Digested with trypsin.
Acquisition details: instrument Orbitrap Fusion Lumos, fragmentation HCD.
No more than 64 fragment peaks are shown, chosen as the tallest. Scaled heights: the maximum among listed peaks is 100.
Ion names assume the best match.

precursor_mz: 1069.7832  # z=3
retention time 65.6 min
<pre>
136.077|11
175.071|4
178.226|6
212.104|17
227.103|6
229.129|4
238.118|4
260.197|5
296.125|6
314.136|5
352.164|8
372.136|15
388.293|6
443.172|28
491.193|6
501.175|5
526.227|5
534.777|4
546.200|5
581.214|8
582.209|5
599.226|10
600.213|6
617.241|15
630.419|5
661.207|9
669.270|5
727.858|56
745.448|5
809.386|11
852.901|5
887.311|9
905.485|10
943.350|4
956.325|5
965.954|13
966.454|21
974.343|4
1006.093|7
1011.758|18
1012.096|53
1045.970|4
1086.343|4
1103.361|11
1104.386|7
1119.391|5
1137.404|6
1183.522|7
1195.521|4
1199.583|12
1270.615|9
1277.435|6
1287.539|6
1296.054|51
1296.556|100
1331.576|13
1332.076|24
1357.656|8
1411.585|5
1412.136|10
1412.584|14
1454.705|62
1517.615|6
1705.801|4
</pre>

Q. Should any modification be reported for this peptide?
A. Yep: carbamidomethylation on C5, carbamidomethylation on C9, carbamidomethylation on C11 and carbamidomethylation on C21.

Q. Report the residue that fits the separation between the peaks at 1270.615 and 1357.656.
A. Observed difference: 87.041. Matching residue: serine (S). Residue mass: 87.032.

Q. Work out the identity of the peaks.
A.
y2 +LK 260.20
y3 +K 388.29
y5 +EL 630.42
y6 +D 745.45
y7 +C(cam) 905.49
y8^2 +Y 534.78
y9 +M 1199.58
y10 +A 1270.62
y11 +S 1357.66
y12 +P 1454.71
y12^2 727.86
y13^2 +Y 809.39
y14^2 +S 852.90
y16^2 +PE 965.95
y17^2 +C(cam) 1045.97
y21^2 1296.05
y22^2 +A 1331.58
y23^2 +C(cam) 1411.59
y25^3 +PN 1011.76
b2 +SS 175.07
b5 +PNC(cam) 546.20
b6 +A 617.24
b11 1277.44
y21-NH3^2 1287.54
b6-H2O 599.23
b6-NH3 600.21
internal-PN 212.10
internal-PE 227.10
internal-PES-H2O 296.13
internal-PES 314.14
internal-PNC(cam) 372.14
internal-PNC(cam)A 443.17
internal-PEC(cam)N 501.18
internal-PEC(cam)NC(cam) 661.21
internal-PNC(cam)APE 669.27
imm Y 136.08
y16^2 isotope 966.45
y25^3 isotope 1012.10
y21^2 isotope 1296.56
y22^2 isotope 1332.08

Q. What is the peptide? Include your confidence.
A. SSPNC(cam)APEC(cam)NC(cam)PESYPSAMYC(cam)DELKLK
Match confidence: 99%